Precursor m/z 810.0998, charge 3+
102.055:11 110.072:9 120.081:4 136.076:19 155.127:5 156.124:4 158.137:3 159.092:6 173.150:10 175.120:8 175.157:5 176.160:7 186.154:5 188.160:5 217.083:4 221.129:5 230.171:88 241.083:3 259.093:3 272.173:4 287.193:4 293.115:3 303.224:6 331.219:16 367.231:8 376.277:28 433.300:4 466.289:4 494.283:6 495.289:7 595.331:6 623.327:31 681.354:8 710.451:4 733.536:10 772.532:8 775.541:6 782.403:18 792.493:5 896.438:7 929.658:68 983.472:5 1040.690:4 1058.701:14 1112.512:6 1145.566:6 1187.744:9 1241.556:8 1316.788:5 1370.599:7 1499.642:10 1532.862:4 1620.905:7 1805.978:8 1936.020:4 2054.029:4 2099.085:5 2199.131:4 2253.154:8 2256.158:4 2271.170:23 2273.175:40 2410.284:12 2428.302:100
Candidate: (tmt)-TYEWSSEEEEPVK(tmt)K(tmt) [0.99]
Modified residues: a TMT 6/10/11-plex tag on the N-terminus, a TMT 6/10/11-plex tag on K13 and a TMT 6/10/11-plex tag on K14; Precursor mass error: -0.1 ppm; Share of listed intensity explained: 64%; Protein: Atlastin-1 (ATL1, Q8WXF7); Position in protein: 18-31; Order taken from the database: W4-S5, P11-V12
Matched peaks: 376.277: y1, 733.536: y2, 929.658: y4, 1058.701: y5, 1187.744: y6, 1316.788: y7, 1532.862: y9, 1805.978: y11, 331.219: b1, 494.283: b2, 623.327: b3, 896.438: b5, 983.472: b6, 1112.512: b7, 1241.556: b8, 1370.599: b9, 1499.642: b10, 1040.690: y5-H2O, 303.224: a1, 466.289: a2, 595.331: a3, 2428.302: p, 102.055: imm(E), 136.076: imm(Y), 159.092: imm(W), 230.171: whole tag

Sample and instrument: Material from Homo sapiens was analysed. Enzymatic digestion was performed using trypsin. Measured on Q Exactive HF-X. Peaks come from MaxQuant's processed lists, in which most multiply charged fragments are given as 1+.